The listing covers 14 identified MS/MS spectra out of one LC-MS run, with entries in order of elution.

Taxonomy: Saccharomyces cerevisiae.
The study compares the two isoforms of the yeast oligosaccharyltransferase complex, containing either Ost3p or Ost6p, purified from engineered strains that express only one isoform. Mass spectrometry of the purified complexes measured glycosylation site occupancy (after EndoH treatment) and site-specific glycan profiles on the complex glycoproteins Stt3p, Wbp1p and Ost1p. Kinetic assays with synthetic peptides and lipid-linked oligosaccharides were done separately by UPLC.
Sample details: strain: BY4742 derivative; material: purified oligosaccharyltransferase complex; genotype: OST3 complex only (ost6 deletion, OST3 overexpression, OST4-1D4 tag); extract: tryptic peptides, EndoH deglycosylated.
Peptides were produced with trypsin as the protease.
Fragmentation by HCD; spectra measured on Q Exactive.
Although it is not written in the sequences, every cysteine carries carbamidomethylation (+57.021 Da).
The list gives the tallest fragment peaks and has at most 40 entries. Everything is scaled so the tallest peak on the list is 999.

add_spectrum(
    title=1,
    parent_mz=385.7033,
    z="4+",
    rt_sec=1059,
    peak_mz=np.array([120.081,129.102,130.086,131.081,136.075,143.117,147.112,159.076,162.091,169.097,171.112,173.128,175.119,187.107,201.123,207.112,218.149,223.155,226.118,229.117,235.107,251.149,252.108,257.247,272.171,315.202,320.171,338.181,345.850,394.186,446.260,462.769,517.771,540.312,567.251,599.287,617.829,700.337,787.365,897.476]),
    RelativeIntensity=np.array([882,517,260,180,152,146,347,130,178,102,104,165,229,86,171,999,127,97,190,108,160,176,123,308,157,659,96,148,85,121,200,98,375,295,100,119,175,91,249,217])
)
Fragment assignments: [(147.112, "y1"), (218.149, "y2"), (315.202, "y3"), (540.312, "y5"), (897.476, "y8"), (517.771, "y9²⁺"), (617.829, "y11²⁺"), (159.076, "b2"), (129.102, "y1-H2O"), (130.086, "y1-NH3"), (201.123, "y2-NH3"), (131.081, "a2"), (169.097, "internal PA"), (207.112, "internal SF-CO"), (223.155, "internal LH-CO"), (226.118, "internal PQ"), (235.107, "internal SF"), (251.149, "internal LH"), (252.108, "internal HN"), (320.171, "internal SLH-H2O"), (338.181, "internal SLH"), (120.081, "immonium F")]
Candidate peptides:
  ASFSLHNDKPQPAK	very high
Theoretical neutral mass: 1538.7841 Da | Mass error: -0.0 ppm | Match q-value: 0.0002 | Taxon: Saccharomyces cerevisiae

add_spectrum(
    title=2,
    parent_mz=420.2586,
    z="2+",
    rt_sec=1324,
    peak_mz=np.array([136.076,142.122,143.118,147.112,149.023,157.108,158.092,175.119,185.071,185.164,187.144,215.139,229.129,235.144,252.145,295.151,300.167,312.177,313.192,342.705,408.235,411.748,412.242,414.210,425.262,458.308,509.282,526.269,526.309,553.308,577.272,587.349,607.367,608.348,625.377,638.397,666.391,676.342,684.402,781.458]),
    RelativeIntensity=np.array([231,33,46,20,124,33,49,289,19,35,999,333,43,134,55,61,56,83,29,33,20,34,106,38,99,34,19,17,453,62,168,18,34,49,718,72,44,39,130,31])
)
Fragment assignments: [(175.119, "y1"), (312.177, "y2"), (425.262, "y3"), (526.309, "y4"), (625.377, "y5"), (313.192, "y5²⁺"), (215.139, "b2"), (157.108, "y1-H2O"), (158.092, "y1-NH3"), (295.151, "y2-NH3"), (408.235, "y3-NH3"), (509.282, "y4-NH3"), (607.367, "y5-H2O"), (608.348, "y5-NH3"), (187.144, "a2"), (411.748, "precursor-NH3²⁺")]
Candidate peptides:
  TLVTLHR	very high
Theoretical neutral mass: 838.5025 Da | Mass error: +0.2 ppm | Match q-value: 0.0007 | Taxon: Saccharomyces cerevisiae
Probable second peptide in the scan: RPELGLR, 2+, precursor 420.76. Ions: y4 458.308, b5 553.308, y5 587.349, b6 666.391, y6 684.402

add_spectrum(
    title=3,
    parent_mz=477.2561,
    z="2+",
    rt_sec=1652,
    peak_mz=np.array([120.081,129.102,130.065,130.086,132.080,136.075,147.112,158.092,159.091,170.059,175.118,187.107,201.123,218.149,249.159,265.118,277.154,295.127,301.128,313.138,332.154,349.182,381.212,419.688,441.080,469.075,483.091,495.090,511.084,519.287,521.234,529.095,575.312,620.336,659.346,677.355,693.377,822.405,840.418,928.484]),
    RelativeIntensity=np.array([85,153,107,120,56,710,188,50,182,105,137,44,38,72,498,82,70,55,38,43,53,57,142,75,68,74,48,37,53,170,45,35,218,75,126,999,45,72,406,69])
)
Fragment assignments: [(175.118, "y1"), (349.182, "y3"), (519.287, "y5"), (620.336, "y6"), (677.355, "y7"), (840.418, "y8"), (277.154, "b2"), (158.092, "y1-NH3"), (332.154, "y3-NH3"), (659.346, "y7-H2O"), (822.405, "y8-H2O"), (249.159, "a2"), (201.123, "internal LS"), (136.075, "immonium Y")]
Candidate peptides:
  IYGTGLSSR	very high
Theoretical neutral mass: 952.4978 Da | Mass error: -0.2 ppm | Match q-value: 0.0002 | Taxon: Saccharomyces cerevisiae

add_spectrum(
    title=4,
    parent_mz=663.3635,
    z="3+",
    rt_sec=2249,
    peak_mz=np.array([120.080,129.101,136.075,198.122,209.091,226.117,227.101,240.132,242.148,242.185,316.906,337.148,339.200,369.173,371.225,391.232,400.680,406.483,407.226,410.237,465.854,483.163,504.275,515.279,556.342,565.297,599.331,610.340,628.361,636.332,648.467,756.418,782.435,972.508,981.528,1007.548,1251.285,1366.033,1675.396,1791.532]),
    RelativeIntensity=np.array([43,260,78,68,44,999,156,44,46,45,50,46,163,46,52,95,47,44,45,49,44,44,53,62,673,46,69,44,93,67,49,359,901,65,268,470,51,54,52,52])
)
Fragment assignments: [(556.342, "y5"), (782.435, "y7"), (1007.548, "y9"), (504.275, "y9²⁺"), (242.185, "b2"), (371.225, "b3"), (515.279, "b5"), (628.361, "b6"), (756.418, "b7"), (981.528, "b9"), (129.101, "y1-H2O"), (198.122, "internal QP-CO"), (209.091, "internal PE-H2O"), (226.117, "internal QP"), (227.101, "internal PE"), (242.148, "internal LQ"), (339.200, "internal LQP"), (410.237, "internal PLQA"), (565.297, "internal PEPLQ"), (636.332, "internal PEPLQA")]
Candidate peptides:
  IKESGLQPQPQPEPLQAK	high
Theoretical neutral mass: 1987.0738 Da | Mass error: -2.6 ppm | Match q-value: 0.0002 | Taxon: Saccharomyces cerevisiae

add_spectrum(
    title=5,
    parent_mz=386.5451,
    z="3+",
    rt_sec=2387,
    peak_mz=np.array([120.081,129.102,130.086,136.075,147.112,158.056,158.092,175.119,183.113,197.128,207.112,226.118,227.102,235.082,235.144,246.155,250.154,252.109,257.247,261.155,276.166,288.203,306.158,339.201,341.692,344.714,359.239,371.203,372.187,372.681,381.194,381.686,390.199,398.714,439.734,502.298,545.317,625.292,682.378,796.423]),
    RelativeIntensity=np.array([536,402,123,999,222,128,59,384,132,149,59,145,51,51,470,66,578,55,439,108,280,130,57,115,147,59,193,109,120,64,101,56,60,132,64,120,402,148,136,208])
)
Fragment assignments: [(175.119, "y1"), (246.155, "y2"), (359.239, "y3"), (545.317, "y4"), (682.378, "y5"), (341.692, "y5²⁺"), (796.423, "y6"), (398.714, "y6²⁺"), (158.092, "y1-NH3"), (390.199, "y6-NH3²⁺"), (439.734, "y7-NH3²⁺"), (235.144, "a2"), (252.109, "internal NH"), (136.075, "immonium Y")]
Candidate peptides:
  VYVNHWLAR	very high
Theoretical neutral mass: 1156.6142 Da | Mass error: -0.6 ppm | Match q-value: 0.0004 | Taxon: Saccharomyces cerevisiae

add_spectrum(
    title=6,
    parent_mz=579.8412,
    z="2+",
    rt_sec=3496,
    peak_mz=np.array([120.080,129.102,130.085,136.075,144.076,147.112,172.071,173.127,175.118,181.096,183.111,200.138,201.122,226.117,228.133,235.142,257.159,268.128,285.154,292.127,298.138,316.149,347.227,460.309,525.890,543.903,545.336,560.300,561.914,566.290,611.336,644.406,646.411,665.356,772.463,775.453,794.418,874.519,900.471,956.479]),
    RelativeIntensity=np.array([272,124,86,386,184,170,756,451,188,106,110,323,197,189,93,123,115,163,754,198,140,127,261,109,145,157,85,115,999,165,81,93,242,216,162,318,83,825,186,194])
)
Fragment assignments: [(147.112, "y1"), (347.227, "y3"), (460.309, "y4"), (646.411, "y6"), (775.453, "y7"), (874.519, "y8"), (172.071, "b2"), (285.154, "b3"), (129.102, "y1-H2O"), (130.085, "y1-NH3"), (268.128, "b3-NH3"), (144.076, "a2"), (257.159, "a3"), (173.127, "internal TV-CO"), (183.111, "internal TV-H2O"), (201.122, "internal TV"), (298.138, "internal VES-H2O"), (316.149, "internal VES")]
Candidate peptides:
  NGIVESVITVK	very high
Theoretical neutral mass: 1157.6656 Da | Mass error: +1.9 ppm | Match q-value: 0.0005 | Taxon: Saccharomyces cerevisiae

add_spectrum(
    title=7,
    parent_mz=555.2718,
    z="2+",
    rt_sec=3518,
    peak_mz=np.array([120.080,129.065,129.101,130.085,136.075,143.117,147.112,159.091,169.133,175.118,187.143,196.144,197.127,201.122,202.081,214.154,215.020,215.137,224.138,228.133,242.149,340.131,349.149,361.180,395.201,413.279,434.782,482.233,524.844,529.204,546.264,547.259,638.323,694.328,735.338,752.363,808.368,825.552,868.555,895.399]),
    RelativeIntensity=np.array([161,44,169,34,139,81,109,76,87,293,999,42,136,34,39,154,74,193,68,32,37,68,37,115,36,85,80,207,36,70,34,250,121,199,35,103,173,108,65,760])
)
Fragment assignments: [(175.118, "y1"), (361.180, "y3"), (547.259, "y4"), (694.328, "y5"), (808.368, "y6"), (895.399, "y7"), (215.137, "b2"), (197.127, "b2-H2O"), (187.143, "a2"), (546.264, "precursor-H2O²⁺"), (201.122, "internal LS"), (202.081, "internal SN"), (349.149, "internal SNF"), (120.080, "immonium F"), (159.091, "immonium W")]
Candidate peptides:
  TLSNFWADR	very high
Theoretical neutral mass: 1108.5302 Da | Mass error: -1.0 ppm | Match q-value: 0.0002 | Taxon: Saccharomyces cerevisiae

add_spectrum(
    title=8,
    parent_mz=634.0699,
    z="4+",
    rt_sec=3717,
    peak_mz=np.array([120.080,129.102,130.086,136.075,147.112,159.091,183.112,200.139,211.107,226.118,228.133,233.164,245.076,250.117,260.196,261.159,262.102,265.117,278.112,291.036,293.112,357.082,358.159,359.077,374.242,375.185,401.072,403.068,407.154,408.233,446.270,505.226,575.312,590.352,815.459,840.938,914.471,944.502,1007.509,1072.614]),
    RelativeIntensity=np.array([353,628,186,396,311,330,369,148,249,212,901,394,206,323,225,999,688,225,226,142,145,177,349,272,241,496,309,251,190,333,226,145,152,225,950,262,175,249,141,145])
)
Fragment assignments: [(147.112, "y1"), (260.196, "y2"), (590.352, "y6"), (815.459, "y8"), (408.233, "y8²⁺"), (944.502, "y9"), (840.938, "y15²⁺"), (914.471, "y16²⁺"), (1007.509, "y17²⁺"), (228.133, "b2"), (129.102, "y1-H2O"), (130.086, "y1-NH3"), (211.107, "b2-NH3"), (200.139, "a2"), (226.118, "internal PQ"), (250.117, "internal NY-CO"), (265.117, "internal YE-CO"), (278.112, "internal NY"), (293.112, "internal YE"), (407.154, "internal NYE"), (120.080, "immonium F"), (136.075, "immonium Y"), (159.091, "immonium W")]
Candidate peptides:
  INYEWFHCTPIKEPQSGSVIK	very high
Theoretical neutral mass: 2532.2471 Da | Mass error: +1.3 ppm | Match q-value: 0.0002 | Taxon: Saccharomyces cerevisiae

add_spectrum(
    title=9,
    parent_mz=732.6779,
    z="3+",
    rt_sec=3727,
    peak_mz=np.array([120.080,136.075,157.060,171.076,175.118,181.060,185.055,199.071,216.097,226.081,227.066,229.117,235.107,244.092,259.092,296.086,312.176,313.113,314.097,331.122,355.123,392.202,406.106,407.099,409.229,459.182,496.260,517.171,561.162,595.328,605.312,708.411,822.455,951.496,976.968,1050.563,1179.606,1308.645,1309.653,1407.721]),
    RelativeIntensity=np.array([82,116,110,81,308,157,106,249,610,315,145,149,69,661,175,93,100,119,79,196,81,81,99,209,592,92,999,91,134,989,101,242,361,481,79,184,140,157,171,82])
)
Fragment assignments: [(175.118, "y1"), (312.176, "y2"), (409.229, "y3"), (496.260, "y4"), (595.328, "y5"), (708.411, "y6"), (822.455, "y7"), (951.496, "y8"), (1050.563, "y9"), (1179.606, "y10"), (1308.645, "y11"), (1407.721, "y12"), (976.968, "y17²⁺"), (244.092, "b2"), (331.122, "b3"), (459.182, "b4"), (392.202, "y3-NH3"), (226.081, "b2-H2O"), (227.066, "b2-NH3"), (313.113, "b3-H2O"), (314.097, "b3-NH3"), (216.097, "a2"), (229.117, "internal VE"), (259.092, "internal EE"), (1309.653, "y11 iso1")]
Candidate peptides:
  NESQDQSVEEVENIVSPHR	very high
Theoretical neutral mass: 2195.0091 Da | Mass error: +1.3 ppm | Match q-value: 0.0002 | Taxon: Saccharomyces cerevisiae

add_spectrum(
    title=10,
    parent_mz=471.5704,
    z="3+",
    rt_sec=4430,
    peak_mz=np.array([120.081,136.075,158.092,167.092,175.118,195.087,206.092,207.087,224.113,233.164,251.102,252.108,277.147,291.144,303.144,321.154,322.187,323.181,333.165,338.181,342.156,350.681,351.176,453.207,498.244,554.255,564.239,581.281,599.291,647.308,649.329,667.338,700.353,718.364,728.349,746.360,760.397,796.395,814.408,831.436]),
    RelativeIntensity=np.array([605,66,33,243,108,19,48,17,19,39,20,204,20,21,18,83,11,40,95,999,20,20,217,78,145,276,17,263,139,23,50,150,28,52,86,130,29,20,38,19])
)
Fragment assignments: [(175.118, "y1"), (338.181, "y2"), (746.360, "y5"), (667.338, "b7"), (158.092, "y1-NH3"), (321.154, "y2-NH3"), (649.329, "b7-H2O"), (120.081, "immonium F"), (136.075, "immonium Y")]
Candidate peptides:
  LASPSNPNFFYR	high
Theoretical neutral mass: 1411.6884 Da | Mass error: +0.7 ppm | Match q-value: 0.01 | Taxon: Saccharomyces cerevisiae

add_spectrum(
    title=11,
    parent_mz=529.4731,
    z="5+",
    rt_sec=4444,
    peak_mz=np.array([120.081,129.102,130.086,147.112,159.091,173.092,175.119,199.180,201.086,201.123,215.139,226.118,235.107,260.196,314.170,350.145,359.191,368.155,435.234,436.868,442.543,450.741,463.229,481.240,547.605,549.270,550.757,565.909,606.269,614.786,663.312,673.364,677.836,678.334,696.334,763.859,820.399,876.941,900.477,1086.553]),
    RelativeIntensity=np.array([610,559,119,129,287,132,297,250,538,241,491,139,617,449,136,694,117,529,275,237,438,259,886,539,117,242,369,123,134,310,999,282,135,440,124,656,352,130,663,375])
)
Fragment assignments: [(147.112, "y1"), (260.196, "y2"), (549.270, "y4"), (696.334, "y5"), (677.836, "y11²⁺"), (763.859, "y13²⁺"), (820.399, "y14²⁺"), (876.941, "y15²⁺"), (368.155, "b3"), (481.240, "b4"), (129.102, "y1-H2O"), (130.086, "y1-NH3"), (350.145, "b3-H2O"), (463.229, "b4-H2O"), (673.364, "b6-H2O"), (173.092, "internal AE-CO"), (201.086, "internal AE"), (314.170, "internal LAE"), (120.081, "immonium F")]
Candidate peptides:
  ETHIPLAEILGDTKDKDAFCELK	high
Theoretical neutral mass: 2642.3262 Da | Mass error: +1.1 ppm | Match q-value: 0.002 | Taxon: Saccharomyces cerevisiae

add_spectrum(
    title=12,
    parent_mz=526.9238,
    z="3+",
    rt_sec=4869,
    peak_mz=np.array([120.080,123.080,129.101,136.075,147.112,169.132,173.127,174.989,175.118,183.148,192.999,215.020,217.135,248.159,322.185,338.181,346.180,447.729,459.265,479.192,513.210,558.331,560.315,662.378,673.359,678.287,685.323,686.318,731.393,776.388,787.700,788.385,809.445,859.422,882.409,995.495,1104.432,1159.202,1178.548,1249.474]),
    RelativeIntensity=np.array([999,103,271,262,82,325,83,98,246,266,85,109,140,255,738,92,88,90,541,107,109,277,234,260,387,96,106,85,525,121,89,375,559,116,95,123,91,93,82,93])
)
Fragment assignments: [(175.118, "y1"), (346.180, "y3"), (459.265, "y4"), (558.331, "y5"), (673.359, "y6"), (788.385, "y7"), (678.287, "b6"), (1178.548, "y10-NH3"), (513.210, "b5-H2O"), (479.192, "internal PSM[+15.9949]F"), (120.080, "immonium F")]
Candidate peptides:
  QAPSM[+15.9949]FLDDVLNGR	very high
Theoretical neutral mass: 1577.7508 Da | Mass error: -0.8 ppm | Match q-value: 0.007 | Taxon: Saccharomyces cerevisiae

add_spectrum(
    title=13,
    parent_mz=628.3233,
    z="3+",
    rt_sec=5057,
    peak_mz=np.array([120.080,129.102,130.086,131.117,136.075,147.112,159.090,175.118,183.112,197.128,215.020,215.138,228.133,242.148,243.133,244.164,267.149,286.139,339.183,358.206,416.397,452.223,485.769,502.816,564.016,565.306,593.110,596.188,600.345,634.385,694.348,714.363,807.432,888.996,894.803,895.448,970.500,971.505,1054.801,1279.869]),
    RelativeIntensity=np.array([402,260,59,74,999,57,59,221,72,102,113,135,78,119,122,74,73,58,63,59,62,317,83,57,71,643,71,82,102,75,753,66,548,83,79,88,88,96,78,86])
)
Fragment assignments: [(175.118, "y1"), (452.223, "y3"), (565.306, "y4"), (694.348, "y5"), (807.432, "y6"), (970.500, "y7"), (242.148, "b2"), (895.448, "b9-H2O"), (215.138, "internal EL-CO"), (228.133, "internal IN"), (243.133, "internal EL"), (286.139, "internal GVE"), (136.075, "immonium Y"), (971.505, "y7 iso1")]
Candidate peptides:
  LQGVELDGTYLEINYR	high
Theoretical neutral mass: 1881.9472 Da | Mass error: +0.4 ppm | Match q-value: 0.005 | Taxon: Saccharomyces cerevisiae

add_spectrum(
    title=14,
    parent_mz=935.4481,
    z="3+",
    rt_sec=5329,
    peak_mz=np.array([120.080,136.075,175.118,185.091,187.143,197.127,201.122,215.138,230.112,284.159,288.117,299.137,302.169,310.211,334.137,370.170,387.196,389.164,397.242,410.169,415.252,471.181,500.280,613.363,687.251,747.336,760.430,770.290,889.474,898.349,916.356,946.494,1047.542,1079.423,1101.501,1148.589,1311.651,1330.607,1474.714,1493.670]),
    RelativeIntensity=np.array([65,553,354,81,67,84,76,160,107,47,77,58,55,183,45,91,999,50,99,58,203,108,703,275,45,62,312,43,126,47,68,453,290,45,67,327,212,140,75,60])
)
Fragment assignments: [(175.118, "y1"), (387.196, "y3"), (500.280, "y4"), (613.363, "y5"), (760.430, "y6"), (889.474, "y7"), (946.494, "y8"), (1047.542, "y9"), (1148.589, "y10"), (1311.651, "y11"), (1474.714, "y12"), (215.138, "b2"), (415.252, "b4"), (1101.501, "b11"), (1330.607, "b13"), (1493.670, "b14"), (370.170, "y3-NH3"), (197.127, "b2-H2O"), (310.211, "b3-H2O"), (397.242, "b4-H2O"), (187.143, "a2"), (185.091, "internal SP"), (201.122, "internal LS"), (230.112, "internal TQ"), (284.159, "internal TLS-H2O"), (288.117, "internal TGE"), (302.169, "internal TLS"), (334.137, "internal GEF"), (389.164, "internal TTGE"), (471.181, "internal PSGND"), (120.080, "immonium F"), (136.075, "immonium Y")]
Candidate peptides:
  LTLSPSGNDSETQYYTTGEFILPDR	very high
Theoretical neutral mass: 2803.3188 Da | Mass error: +1.3 ppm | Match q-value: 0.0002 | Taxon: Saccharomyces cerevisiae